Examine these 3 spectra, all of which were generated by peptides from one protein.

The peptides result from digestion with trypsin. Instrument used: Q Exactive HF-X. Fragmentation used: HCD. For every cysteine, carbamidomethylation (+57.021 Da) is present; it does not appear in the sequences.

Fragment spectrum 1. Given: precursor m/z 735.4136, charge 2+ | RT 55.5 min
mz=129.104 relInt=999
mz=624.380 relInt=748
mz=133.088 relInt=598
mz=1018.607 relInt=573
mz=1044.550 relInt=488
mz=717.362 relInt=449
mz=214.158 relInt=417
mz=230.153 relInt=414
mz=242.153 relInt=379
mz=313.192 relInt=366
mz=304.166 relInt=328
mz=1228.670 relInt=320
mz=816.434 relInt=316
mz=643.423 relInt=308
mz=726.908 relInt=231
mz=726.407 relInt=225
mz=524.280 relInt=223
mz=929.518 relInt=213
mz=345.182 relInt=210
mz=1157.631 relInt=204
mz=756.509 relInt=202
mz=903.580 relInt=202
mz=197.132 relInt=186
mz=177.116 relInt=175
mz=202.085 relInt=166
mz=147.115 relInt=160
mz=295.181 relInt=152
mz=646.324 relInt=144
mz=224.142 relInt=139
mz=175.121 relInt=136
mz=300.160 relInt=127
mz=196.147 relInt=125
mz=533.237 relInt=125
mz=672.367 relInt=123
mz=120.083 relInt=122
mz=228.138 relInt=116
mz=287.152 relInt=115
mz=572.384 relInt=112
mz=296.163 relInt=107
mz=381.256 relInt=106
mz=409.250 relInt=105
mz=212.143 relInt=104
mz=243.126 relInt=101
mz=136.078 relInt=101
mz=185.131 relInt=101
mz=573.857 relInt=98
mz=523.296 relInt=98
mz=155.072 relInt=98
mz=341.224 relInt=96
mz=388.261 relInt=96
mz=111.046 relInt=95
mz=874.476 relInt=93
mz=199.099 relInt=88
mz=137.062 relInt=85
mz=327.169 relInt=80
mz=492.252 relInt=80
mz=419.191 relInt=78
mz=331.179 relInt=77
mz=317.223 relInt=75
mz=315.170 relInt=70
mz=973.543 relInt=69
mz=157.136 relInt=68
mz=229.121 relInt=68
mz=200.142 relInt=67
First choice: QLAIDLVAINDER
ID confidence: 0.99
Ion assignments: y1 (175.121) | y2 (304.166) | y3 (419.191) | y4 (533.237) | y5 (646.324) | y6 (717.362) | y7 (816.434) | y8 (929.518) | y9 (1044.550) | y10 (1157.631) | y11 (1228.670) | b2 (242.153) | b3 (313.192) | b2-H2O (224.142) | b3-H2O (295.181) | b3-NH3 (296.163) | b4-NH3 (409.250) | b5-H2O (523.296) | b5-NH3 (524.280) | a2 (214.158) | precursor-H2O 2+ (726.407) | AID internal (300.160) | precursor-H2O 2+ iso1 (726.908)

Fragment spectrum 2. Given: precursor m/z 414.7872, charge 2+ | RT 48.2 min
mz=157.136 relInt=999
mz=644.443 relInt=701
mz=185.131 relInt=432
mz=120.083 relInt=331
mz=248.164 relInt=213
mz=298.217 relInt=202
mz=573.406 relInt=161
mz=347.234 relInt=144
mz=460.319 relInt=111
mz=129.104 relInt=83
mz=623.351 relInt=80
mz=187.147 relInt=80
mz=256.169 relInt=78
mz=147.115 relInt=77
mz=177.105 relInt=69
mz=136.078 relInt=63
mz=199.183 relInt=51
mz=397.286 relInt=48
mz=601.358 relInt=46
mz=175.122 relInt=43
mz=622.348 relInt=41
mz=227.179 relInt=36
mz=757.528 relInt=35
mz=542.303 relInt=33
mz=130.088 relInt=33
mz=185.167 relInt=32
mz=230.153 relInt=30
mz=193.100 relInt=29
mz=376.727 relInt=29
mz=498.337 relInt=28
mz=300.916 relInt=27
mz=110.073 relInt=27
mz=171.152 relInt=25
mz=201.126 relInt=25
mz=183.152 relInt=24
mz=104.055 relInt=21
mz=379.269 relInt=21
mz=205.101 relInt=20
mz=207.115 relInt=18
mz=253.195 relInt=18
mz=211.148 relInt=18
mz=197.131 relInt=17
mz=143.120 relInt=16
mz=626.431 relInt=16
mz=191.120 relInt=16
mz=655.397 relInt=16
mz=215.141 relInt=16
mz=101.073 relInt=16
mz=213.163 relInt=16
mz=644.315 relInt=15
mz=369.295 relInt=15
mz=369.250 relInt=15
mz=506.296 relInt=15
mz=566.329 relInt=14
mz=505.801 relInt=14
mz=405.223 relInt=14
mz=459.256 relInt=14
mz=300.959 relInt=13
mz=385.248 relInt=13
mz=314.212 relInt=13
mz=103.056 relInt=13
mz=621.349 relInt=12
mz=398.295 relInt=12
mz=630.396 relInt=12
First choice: ALALLVTK
ID confidence: 0.99
Ion assignments: y1 (147.115) | y2 (248.164) | y3 (347.234) | y4 (460.319) | y5 (573.406) | y6 (644.443) | y7 (757.528) | y7 2+ (379.269) | b2 (185.131) | b3 (256.169) | b4 (369.250) | y1-H2O (129.104) | y1-NH3 (130.088) | y2-H2O (230.153) | y6-H2O (626.431) | y6-NH3 2+ (314.212) | a2 (157.136) | LV-CO internal (185.167) | LL-CO internal (199.183) | VT internal (201.126) | LV internal (213.163) | LL internal (227.179) | LAL internal (298.217) | ALLV internal (397.286)

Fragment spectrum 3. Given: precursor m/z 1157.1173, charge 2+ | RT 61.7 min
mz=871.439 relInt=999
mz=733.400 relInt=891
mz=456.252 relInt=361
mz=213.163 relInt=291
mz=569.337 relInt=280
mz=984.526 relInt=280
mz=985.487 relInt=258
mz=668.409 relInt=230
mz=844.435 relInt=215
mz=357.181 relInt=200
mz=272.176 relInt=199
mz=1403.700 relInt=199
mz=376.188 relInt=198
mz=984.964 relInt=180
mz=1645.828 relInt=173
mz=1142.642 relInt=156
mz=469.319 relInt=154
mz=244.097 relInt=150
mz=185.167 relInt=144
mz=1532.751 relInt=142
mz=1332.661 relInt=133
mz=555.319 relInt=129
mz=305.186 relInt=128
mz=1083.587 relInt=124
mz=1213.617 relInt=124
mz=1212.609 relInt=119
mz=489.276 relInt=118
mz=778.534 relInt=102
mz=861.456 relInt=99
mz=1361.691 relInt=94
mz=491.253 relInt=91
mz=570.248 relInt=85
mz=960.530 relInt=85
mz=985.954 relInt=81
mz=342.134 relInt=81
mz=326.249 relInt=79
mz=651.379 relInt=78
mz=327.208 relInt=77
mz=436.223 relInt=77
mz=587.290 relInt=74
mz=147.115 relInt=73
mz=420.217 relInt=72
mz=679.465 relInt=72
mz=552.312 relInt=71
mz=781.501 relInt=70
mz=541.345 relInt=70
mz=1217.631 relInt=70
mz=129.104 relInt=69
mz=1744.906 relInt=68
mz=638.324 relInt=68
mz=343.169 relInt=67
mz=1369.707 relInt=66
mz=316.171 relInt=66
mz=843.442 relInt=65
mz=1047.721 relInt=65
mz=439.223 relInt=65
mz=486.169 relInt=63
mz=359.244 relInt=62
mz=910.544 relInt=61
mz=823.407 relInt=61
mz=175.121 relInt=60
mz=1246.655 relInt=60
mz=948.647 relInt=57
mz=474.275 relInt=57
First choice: IVNELVLEADEQVQPFLNDK
ID confidence: 0.99
Ion assignments: y1 (147.115) | y3 (376.188) | y4 (489.276) | y6 (733.400) | y7 (861.456) | y8 (960.530) | y10 (1217.631) | y11 (1332.661) | y12 (1403.700) | y13 (1532.751) | y14 (1645.828) | y15 (1744.906) | b2 (213.163) | b3 (327.208) | b4 (456.252) | b5 (569.337) | b6 (668.409) | b7 (781.501) | b8 (910.544) | y1-H2O (129.104) | y7-H2O (843.442) | y7-NH3 (844.435) | b4-NH3 (439.223) | b5-NH3 (552.312) | b6-NH3 (651.379) | a2 (185.167) | a5 (541.345) | NE internal (244.097) | LVL internal (326.249) | VNE internal (343.169) | NEL internal (357.181) | PFLND internal (587.290)

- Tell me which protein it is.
  Single-stranded-DNA-specific exonuclease RecJ (recJ, A0A291KE20, Brochothrix thermosphacta).

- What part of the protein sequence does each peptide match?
  ALALLVTK (298-305), QLAIDLVAINDER (312-324), IVNELVLEADEQVQPFLNDK (327-346).

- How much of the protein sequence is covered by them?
  The covered part amounts to 41 of 773 residues (5%).